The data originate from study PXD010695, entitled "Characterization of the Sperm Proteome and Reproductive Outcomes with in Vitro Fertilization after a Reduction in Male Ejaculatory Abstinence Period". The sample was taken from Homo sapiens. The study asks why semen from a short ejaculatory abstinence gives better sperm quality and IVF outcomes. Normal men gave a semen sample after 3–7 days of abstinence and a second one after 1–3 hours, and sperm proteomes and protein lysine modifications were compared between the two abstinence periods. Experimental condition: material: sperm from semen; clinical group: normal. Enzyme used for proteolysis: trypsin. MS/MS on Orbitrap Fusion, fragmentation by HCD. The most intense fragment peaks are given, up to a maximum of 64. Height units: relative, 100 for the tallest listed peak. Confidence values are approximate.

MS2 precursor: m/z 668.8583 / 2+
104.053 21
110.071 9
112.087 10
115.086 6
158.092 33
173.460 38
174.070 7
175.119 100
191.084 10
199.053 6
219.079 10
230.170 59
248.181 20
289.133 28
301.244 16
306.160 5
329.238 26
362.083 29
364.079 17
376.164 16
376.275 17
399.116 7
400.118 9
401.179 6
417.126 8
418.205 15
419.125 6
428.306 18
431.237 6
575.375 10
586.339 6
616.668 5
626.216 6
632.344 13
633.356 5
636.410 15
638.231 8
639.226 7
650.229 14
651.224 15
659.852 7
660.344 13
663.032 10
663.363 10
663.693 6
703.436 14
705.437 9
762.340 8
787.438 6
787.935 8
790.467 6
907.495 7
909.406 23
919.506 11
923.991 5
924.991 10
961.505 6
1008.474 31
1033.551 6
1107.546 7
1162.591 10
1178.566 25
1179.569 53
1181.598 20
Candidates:
* [+229.1629]-VVFQSENER (0.99)
Chemical formula: C55[13C]4H94N15[15N]O19
Theoretical neutral mass: 1335.6986 Da
Mass error: +2.6 ppm
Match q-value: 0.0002
Source protein: Unconventional myosin-Vc (MYO5C, Q9NQX4)
Residues: 247-255
Species: Homo sapiens
Observed mass: 1335.702 Da
Ions assigned:
- 112.087: imm. R-NH3
- 158.092: y1-NH3
- 175.119: y1
- 230.170: whole tag
- 301.244: a1
- 329.238: b1
- 401.179: y3-NH3
- 418.205: y3
- 428.306: b2
- 575.375: b3
- 659.852: p-H2O 2+
- 660.344: p-NH3 2+
- 703.436: b4
- 762.340: y6
- 790.467: b5
- 909.406: y7
- 919.506: b6
- 1008.474: y8
- 1033.551: b7
- 1162.591: b8
Further peaks fit a co-eluting peptide: [+229.1629]-SLSDTVEK[+229.1629]/2 at m/z 668.89, with y1 376.275, b4 632.344, y4 705.437, y6 907.495, b7 961.505